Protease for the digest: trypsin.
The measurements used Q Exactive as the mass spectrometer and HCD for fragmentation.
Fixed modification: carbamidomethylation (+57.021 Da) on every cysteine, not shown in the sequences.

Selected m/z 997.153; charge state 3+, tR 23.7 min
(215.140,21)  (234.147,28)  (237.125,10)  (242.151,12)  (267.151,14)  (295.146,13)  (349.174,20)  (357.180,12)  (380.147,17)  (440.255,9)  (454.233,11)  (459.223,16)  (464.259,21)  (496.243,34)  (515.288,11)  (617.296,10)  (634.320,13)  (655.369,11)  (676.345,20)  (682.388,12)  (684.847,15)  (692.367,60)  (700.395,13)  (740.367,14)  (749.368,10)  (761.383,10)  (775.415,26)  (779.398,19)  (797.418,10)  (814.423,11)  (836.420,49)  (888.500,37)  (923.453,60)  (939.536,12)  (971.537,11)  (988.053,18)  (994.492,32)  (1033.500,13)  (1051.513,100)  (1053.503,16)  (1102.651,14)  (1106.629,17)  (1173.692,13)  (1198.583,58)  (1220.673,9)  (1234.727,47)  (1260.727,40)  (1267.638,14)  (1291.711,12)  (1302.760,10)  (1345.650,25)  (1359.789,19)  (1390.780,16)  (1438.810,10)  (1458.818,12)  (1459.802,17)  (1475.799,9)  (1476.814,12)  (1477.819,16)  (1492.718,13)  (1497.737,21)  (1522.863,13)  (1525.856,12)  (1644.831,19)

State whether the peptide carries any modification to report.
No, none to report.

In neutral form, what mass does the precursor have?
2988.437 Da, where the mass equals 3 times (m/z − 1.00728).

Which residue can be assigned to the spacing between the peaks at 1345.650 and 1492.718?
The interval measures 147.068 and matches phenylalanine (F), residue mass 147.068.

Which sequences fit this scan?
IVHNPDVITYDTEFFFGASGSPVFDSK (confidence 99%)

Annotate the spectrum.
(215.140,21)[int. IT]  (234.147,28)[y2]  (237.125,10)[n/a]  (242.151,12)[n/a]  (267.151,14)[int. FF-CO]  (295.146,13)[int. FF]  (349.174,20)[y3]  (357.180,12)[n/a]  (380.147,17)[int. TYD]  (440.255,9)[n/a]  (454.233,11)[n/a]  (459.223,16)[int. PVFD]  (464.259,21)[n/a]  (496.243,34)[y4]  (515.288,11)[n/a]  (617.296,10)[n/a]  (634.320,13)[b11(2+)]  (655.369,11)[n/a]  (676.345,20)[b6]  (682.388,12)[n/a]  (684.847,15)[b12(2+)]  (692.367,60)[y6]  (700.395,13)[n/a]  (740.367,14)[b13-H2O(2+)]  (749.368,10)[b13(2+)]  (761.383,10)[y7-H2O]  (775.415,26)[b7]  (779.398,19)[y7]  (797.418,10)[n/a]  (814.423,11)[n/a]  (836.420,49)[y8]  (888.500,37)[b8]  (923.453,60)[y9]  (939.536,12)[n/a]  (971.537,11)[b9-H2O]  (988.053,18)[n/a]  (994.492,32)[y10]  (1033.500,13)[y11-H2O]  (1051.513,100)[y11]  (1053.503,16)[n/a]  (1102.651,14)[n/a]  (1106.629,17)[n/a]  (1173.692,13)[n/a]  (1198.583,58)[y12]  (1220.673,9)[n/a]  (1234.727,47)[n/a]  (1260.727,40)[n/a]  (1267.638,14)[b11]  (1291.711,12)[n/a]  (1302.760,10)[n/a]  (1345.650,25)[y13]  (1359.789,19)[n/a]  (1390.780,16)[n/a]  (1438.810,10)[n/a]  (1458.818,12)[n/a]  (1459.802,17)[n/a]  (1475.799,9)[n/a]  (1476.814,12)[n/a]  (1477.819,16)[n/a]  (1492.718,13)[y14]  (1497.737,21)[b13]  (1522.863,13)[n/a]  (1525.856,12)[n/a]  (1644.831,19)[n/a]

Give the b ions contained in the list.
b6, b7, b8, b11, b12 and b13.

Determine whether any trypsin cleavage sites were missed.
No.